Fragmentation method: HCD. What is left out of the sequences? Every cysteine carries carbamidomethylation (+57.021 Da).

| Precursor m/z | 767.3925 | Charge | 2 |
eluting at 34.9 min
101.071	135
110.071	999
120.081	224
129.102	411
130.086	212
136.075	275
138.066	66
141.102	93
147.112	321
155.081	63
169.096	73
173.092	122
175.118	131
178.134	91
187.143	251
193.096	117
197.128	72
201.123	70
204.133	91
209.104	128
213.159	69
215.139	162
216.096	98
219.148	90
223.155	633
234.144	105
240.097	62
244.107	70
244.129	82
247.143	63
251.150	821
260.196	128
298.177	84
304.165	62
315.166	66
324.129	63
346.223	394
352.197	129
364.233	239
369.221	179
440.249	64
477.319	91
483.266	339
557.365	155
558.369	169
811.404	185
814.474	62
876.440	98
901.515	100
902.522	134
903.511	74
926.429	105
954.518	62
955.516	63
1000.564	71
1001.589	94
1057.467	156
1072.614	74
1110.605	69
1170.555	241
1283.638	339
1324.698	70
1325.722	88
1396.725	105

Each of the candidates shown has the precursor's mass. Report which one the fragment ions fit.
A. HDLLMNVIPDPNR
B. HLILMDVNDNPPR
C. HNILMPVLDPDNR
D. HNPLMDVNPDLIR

B: HLILMDVNDNPPR. Ion types: b and y; matched: 2 for A, 12 for B, 2 for C and 2 for D.

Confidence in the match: 99%
Identified fragments:
175.118 y1
369.221 y3
483.266 y4
811.404 y7
926.429 y8
1057.467 y9
1170.555 y10
1283.638 y11
1396.725 y12
251.150 b2
364.233 b3
477.319 b4
352.197 y3-NH3
346.223 b3-H2O
223.155 a2
110.071 imm. H